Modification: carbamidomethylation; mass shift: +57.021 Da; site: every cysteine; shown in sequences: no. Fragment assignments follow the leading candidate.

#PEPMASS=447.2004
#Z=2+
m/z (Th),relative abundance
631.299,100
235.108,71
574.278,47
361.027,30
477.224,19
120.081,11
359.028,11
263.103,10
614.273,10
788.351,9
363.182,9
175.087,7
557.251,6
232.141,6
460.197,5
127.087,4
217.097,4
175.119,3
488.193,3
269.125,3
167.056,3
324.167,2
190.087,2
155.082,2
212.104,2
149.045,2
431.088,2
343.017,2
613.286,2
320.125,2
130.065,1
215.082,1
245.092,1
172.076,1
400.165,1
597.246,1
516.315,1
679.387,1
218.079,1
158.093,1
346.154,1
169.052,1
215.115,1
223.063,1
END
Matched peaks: 175.119 (y1 +R), 232.141 (y2 +G), 363.182 (y3 +M), 477.224 (y4 +N), 574.278 (y5 +P), 631.299 (y6 +G), 263.103 (b2 +DF), 320.125 (b3 +G), 158.093 (y1-NH3), 215.115 (y2-NH3), 346.154 (y3-NH3), 460.197 (y4-NH3), 557.251 (y5-NH3), 614.273 (y6-NH3), 245.092 (b2-H2O), 235.108 (a2), 127.087 (int GP-CO), 155.082 (int GP), 212.104 (int PN), 269.125 (int GPN), 400.165 (int GPNM), 120.081 (immonium F)
Assignment: DFGPNMGR (99%)
Elemental formula: C37H56N12O12S
Theoretical neutral mass: 892.3861 Da
Explained intensity: 78%
Bond coverage: 6 of 7
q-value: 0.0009
Measured neutral mass: 892.386 Da
Residues whose order the peaks leave open: D1-F2

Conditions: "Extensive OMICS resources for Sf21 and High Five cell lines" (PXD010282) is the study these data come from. Species in the dataset: Spodoptera frugiperda and Trichoplusia ni. Recorded for this sample: strain: High Five; material: cells; extract: tryptic peptides, high pH reversed-phase prefractionated; method: MaxQuant Andromeda peak list, HCD FTMS. The peptides result from digestion with trypsin. Charge deconvolution was applied to those fragments whose charge was readable.